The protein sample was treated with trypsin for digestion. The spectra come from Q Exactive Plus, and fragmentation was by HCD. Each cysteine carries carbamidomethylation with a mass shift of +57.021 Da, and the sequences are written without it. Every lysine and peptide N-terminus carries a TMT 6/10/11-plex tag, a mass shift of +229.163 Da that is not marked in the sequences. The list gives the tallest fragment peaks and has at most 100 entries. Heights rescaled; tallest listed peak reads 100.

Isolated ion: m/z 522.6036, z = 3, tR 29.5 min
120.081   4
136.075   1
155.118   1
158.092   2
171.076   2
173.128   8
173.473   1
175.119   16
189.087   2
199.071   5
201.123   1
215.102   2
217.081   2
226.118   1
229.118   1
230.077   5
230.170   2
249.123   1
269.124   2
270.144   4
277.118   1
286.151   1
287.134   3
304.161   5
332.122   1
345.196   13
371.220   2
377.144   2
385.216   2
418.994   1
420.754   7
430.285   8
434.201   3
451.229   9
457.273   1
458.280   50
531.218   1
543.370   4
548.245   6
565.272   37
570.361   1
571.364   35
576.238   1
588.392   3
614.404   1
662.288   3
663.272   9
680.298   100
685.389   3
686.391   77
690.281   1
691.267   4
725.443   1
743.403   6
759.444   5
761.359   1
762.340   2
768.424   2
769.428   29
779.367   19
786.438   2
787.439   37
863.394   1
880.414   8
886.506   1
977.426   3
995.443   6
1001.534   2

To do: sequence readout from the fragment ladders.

Charge 3+ and m/z 522.6036 put the neutral mass of the precursor at 1564.789 Da.

We read the y series from the C-terminus, starting from water plus a proton (19.018):
y1 175.119: +156.101 = R
y2 304.161: +129.042 = E
y3 451.229: +147.068 = F
y4 565.272: +114.043 = N
y5 680.298: +115.026 = D
y6 779.367: +99.069 = V
y7 880.414: +101.047 = T
y8 995.443: +115.029 = D
Spacing between the final y ion and MH+: 570.35 = a gap (residues unknown)

The b ladder begins at 1.007 (a proton) and is read from the N-terminus:
b1 345.196: +344.189 = D with the terminal +229.16
b2 458.280: +113.084 = L/I
b3 571.364: +113.084 = L/I
b4 686.391: +115.027 = D
b5 787.439: +101.048 = T
b6 886.506: +99.067 = V
b7 1001.534: +115.028 = D

The spectrum is assigned to DLLDTVDNFER, calculated mass 1564.794 Da. The mass differences alone cannot distinguish L from I.

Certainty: near certain
Annotation: 175.12: y1, 304.16: y2, 451.23: y3, 226.12: y3^2, 565.27: y4, 680.30: y5, 779.37: y6, 880.41: y7, 995.44: y8, 345.20: b1, 458.28: b2, 571.36: b3, 686.39: b4, 787.44: b5, 886.51: b6, 1001.53: b7, 158.09: y1-17, 286.15: y2-18, 287.13: y2-17, 434.20: y3-17, 548.25: y4-17, 662.29: y5-18, 663.27: y5-17, 761.36: y6-18, 762.34: y6-17, 863.39: y7-17, 977.43: y8-18, 769.43: b5-18, 430.29: a2, 543.37: a3, 759.44: a5, 173.13: int TV-28, 189.09: int DT-28, 199.07: int DT-18, 201.12: int TV, 215.10: int VD, 217.08: int DT, 229.12: int LD, 230.08: int DN, 249.12: int FE-28, 277.12: int FE, 377.14: int DNF, 120.08: F immonium, 230.17: whole tag